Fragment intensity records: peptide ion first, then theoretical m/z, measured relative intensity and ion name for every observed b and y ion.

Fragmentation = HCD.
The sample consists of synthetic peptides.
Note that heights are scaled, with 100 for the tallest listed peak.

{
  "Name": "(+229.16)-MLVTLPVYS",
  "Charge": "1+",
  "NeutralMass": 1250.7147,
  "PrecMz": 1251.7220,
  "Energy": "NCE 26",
  "ms2": {"361.2107": [3, "b1+"], "465.2344": [4, "y4+"], "474.2948": [8, "b2+"], "573.3632": [21, "b3+"], "578.3184": [1, "y5+"], "674.4108": [40, "b4+"], "787.4949": [100, "b5+"], "884.5477": [3, "b6+"], "983.6161": [17, "b7+"], "1146.6794": [13, "b8+"]}
}

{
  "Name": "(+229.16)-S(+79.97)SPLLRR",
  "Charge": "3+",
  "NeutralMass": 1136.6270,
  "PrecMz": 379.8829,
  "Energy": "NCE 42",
  "ms2": {"166.1137": [2, "y2++"], "175.1190": [100, "y1+"], "222.6557": [4, "y3++"], "279.1977": [2, "y4++"], "327.7241": [30, "y5++"], "331.2201": [5, "y2+"], "371.2401": [7, "y6++"], "397.1686": [6, "b1+"], "444.3041": [7, "y3+"], "484.2006": [4, "b2+"], "557.3882": [3, "y4+"], "654.4410": [3, "y5+"]}
}

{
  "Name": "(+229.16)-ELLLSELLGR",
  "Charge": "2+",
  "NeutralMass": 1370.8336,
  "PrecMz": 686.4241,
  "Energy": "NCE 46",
  "ms2": {"175.1190": [59, "y1+"], "232.1404": [18, "y2+"], "345.2245": [12, "y3+"], "359.2128": [100, "b1+"], "458.3085": [35, "y4+"], "472.2969": [80, "b2+"], "585.3809": [98, "b3+"], "587.3511": [6, "y5+"], "674.3832": [15, "y6+"], "698.4650": [50, "b4+"], "785.4970": [39, "b5+"], "787.4672": [14, "y7+"], "900.5513": [13, "y8+"], "914.5396": [34, "b6+"], "1013.6354": [17, "y9+"], "1027.6237": [5, "b7+"]}
}

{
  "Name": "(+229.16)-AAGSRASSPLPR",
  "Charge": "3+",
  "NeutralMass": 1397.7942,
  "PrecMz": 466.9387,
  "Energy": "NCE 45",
  "ms2": {"175.1190": [100, "y1+"], "241.6579": [5, "y4++"], "272.1717": [45, "y2+"], "301.2073": [34, "b1+"], "336.7032": [14, "b5++"], "372.2444": [26, "b2+"], "385.2558": [10, "y3+"], "415.7377": [11, "b7++"], "429.2659": [29, "b3+"], "459.2538": [36, "b8++"], "482.3085": [37, "y4+"], "516.2979": [16, "b4+"], "569.3406": [13, "y5+"], "656.3726": [35, "y6+"], "727.4097": [33, "y7+"]}
}

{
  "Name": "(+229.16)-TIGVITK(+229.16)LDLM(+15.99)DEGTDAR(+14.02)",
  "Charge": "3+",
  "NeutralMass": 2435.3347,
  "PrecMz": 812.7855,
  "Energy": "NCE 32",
  "ms2": {"189.1346": [6, "y1+"], "260.1717": [100, "y2+"], "331.2179": [9, "b1+"], "444.3019": [7, "b2+"], "501.3234": [3, "b3+"], "533.2678": [6, "y5+"], "586.3943": [11, "b7++"], "600.3918": [7, "b4+"], "642.9364": [8, "b8++"], "662.3104": [15, "y6+"], "700.4499": [51, "b9++"], "713.4759": [4, "b5+"], "756.9919": [10, "b10++"], "888.0231": [16, "b12++"], "952.5444": [7, "b13++"], "997.0273": [4, "y16++"], "1031.5790": [2, "b15++"], "1037.4568": [7, "y9+"], "1053.5693": [4, "y17++"], "1089.0924": [48, "b16++"], "1124.6110": [3, "b17++"], "1152.4838": [2, "y10+"]}
}

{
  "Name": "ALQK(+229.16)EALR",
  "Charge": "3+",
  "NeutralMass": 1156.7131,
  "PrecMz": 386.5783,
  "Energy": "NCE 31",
  "ms2": {"175.1190": [69, "y1+"], "185.1284": [12, "b2+"], "288.2030": [14, "y2+"], "359.2401": [14, "y3+"], "423.2740": [54, "y5++"], "487.3032": [100, "y6++"], "488.2827": [26, "y4+"], "543.8453": [7, "y7++"], "799.4875": [4, "b5+"]}
}

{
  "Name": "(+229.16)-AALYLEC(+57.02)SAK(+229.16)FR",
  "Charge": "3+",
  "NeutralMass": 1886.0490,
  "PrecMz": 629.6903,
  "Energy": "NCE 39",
  "ms2": {"175.1190": [41, "y1+"], "301.2073": [52, "b1+"], "322.1874": [8, "y2+"], "372.2444": [77, "b2+"], "375.7448": [3, "y4++"], "419.2608": [3, "y5++"], "485.3285": [100, "b3+"], "499.2762": [14, "y6++"], "563.7975": [4, "y7++"], "648.3918": [75, "b4+"], "679.4453": [3, "y3+"], "701.8712": [5, "y9++"], "750.4824": [4, "y4+"], "758.4132": [7, "y10++"], "761.4759": [22, "b5+"], "793.9318": [5, "y11++"], "837.5144": [7, "y5+"], "856.9760": [3, "b11++"], "890.5185": [18, "b6+"], "997.5450": [15, "y6+"], "1050.5492": [4, "b7+"], "1126.5876": [17, "y7+"], "1239.6718": [15, "y8+"], "1402.7350": [15, "y9+"], "1515.8191": [5, "y10+"]}
}

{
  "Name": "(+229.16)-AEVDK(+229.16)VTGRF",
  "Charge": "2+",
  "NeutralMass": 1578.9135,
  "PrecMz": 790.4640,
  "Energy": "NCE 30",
  "ms2": {"301.2073": [18, "b1+"], "322.1874": [3, "y2+"], "379.2088": [7, "y3+"], "430.2499": [27, "b2+"], "468.7950": [75, "y6++"], "480.2565": [8, "y4+"], "526.3085": [3, "y7++"], "529.3184": [8, "b3+"], "550.8394": [7, "b6++"], "575.8427": [15, "y8++"], "579.3250": [6, "y5+"], "601.3633": [4, "b7++"], "640.3640": [4, "y9++"], "644.3453": [100, "b4+"], "707.9246": [89, "b9++"], "936.5828": [70, "y6+"], "1001.6031": [4, "b5+"], "1051.6097": [6, "y7+"], "1100.6716": [3, "b6+"], "1150.6782": [11, "y8+"], "1201.7192": [3, "b7+"], "1279.7208": [7, "y9+"]}
}

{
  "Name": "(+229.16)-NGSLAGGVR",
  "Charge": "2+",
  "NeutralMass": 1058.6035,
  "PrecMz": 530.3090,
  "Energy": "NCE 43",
  "ms2": {"175.1190": [100, "y1+"], "274.1874": [5, "y2+"], "331.2088": [4, "y3+"], "344.2131": [24, "b1+"], "388.2303": [11, "y4+"], "401.2346": [12, "b2+"], "459.2674": [15, "y5+"], "488.2666": [59, "b3+"], "572.3515": [10, "y6+"], "601.3507": [66, "b4+"], "659.3835": [9, "y7+"], "672.3878": [31, "b5+"], "716.4050": [26, "y8+"], "729.4092": [33, "b6+"], "786.4307": [73, "b7+"]}
}

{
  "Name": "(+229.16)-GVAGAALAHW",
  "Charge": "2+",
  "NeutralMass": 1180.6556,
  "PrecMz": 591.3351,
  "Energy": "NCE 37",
  "ms2": {"205.0972": [9, "y1+"], "287.1917": [4, "b1+"], "342.1561": [49, "y2+"], "386.2601": [9, "b2+"], "413.1932": [7, "y3+"], "457.2972": [10, "b3+"], "489.2901": [9, "b9++"], "514.3187": [10, "b4+"], "585.3558": [40, "b5+"], "656.3929": [100, "b6+"], "769.4769": [73, "b7+"], "840.5141": [70, "b8+"]}
}

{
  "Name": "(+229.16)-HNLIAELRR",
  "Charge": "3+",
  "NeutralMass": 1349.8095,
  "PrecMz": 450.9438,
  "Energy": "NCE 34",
  "ms2": {"166.1137": [2, "y2++"], "175.1190": [80, "y1+"], "184.1182": [9, "b1++"], "222.6557": [37, "y3++"], "241.1397": [80, "b2++"], "287.1770": [2, "y4++"], "297.6817": [26, "b3++"], "322.6956": [8, "y5++"], "331.2201": [4, "y2+"], "354.2237": [3, "b4++"], "367.2291": [58, "b1+"], "379.2376": [5, "y6++"], "389.7423": [1, "b5++"], "435.7796": [4, "y7++"], "444.3041": [11, "y3+"], "481.2720": [100, "b2+"], "492.8011": [9, "y8++"], "573.3467": [9, "y4+"], "588.8561": [9, "b8++"], "594.3561": [51, "b3+"], "644.3839": [29, "y5+"], "707.4402": [9, "b4+"], "757.4679": [9, "y6+"], "778.4773": [6, "b5+"], "870.5519": [3, "y7+"], "907.5199": [7, "b6+"], "984.5949": [7, "y8+"], "1020.6039": [2, "b7+"]}
}